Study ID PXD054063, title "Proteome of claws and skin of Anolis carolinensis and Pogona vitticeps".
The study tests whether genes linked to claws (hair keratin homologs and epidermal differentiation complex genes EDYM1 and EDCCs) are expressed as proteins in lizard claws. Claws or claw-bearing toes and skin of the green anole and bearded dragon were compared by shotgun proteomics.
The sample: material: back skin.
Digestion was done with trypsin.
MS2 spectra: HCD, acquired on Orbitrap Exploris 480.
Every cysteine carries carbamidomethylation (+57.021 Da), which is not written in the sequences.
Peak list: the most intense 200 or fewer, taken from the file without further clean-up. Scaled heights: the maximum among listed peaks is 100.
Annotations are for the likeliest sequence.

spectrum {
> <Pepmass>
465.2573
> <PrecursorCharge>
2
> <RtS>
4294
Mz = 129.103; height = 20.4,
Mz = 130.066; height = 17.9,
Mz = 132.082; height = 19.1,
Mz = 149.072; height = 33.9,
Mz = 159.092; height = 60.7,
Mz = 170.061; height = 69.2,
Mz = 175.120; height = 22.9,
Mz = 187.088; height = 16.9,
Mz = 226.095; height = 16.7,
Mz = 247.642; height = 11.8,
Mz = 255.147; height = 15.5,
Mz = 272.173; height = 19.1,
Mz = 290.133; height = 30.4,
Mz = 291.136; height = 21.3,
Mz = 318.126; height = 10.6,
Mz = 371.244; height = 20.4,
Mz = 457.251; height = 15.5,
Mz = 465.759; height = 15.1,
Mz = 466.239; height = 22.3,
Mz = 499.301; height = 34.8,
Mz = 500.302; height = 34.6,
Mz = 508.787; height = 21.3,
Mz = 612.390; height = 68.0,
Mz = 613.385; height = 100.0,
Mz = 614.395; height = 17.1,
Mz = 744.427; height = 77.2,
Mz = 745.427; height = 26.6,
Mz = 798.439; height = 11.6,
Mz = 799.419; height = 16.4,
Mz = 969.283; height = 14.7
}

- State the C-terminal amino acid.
  Arginine (R)

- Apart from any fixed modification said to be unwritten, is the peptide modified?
  None to report.

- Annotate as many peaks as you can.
  y5+ (612.390), imm. W (159.092), y4+ (499.301), a2+ (290.133), y1+ (175.120), y3+ (371.244), y2+ (272.173), y2-NH3+ (255.147), b2+ (318.126)

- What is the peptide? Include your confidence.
  WMIQVPR 99%